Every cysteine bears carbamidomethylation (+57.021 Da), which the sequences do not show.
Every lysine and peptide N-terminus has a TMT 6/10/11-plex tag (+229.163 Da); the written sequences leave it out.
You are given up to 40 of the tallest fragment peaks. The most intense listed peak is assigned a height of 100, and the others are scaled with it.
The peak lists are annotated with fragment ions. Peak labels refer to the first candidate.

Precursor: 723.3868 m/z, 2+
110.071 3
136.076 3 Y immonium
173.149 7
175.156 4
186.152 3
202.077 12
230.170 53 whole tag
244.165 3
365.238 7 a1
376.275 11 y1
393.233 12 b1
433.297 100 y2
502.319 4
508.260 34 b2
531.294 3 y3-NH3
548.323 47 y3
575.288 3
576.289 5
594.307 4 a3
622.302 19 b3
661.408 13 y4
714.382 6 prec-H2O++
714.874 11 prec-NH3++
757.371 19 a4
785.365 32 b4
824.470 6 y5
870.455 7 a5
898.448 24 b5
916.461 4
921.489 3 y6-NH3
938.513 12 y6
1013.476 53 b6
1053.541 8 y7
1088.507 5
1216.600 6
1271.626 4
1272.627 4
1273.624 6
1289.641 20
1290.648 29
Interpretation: YDNYIDGK
Confidence: 99%
Modifications: only the fixed ones
Monoisotopic mass: 1444.7604 Da
Precursor error: -0.9 ppm
Cleavages seen: 7 of 7
Precursor neutral mass: 1444.759 Da
Order not shown by the fragments: none

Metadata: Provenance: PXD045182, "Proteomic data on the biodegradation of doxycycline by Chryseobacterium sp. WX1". The sample was prepared from Chryseobacterium sp. P567. Sample conditions: strain: WX1; material: cells; time: 24 h; medium: doxycycline degradation medium. The digestion used trypsin. Mass spectrometer Orbitrap Exploris 480, fragmentation HCD.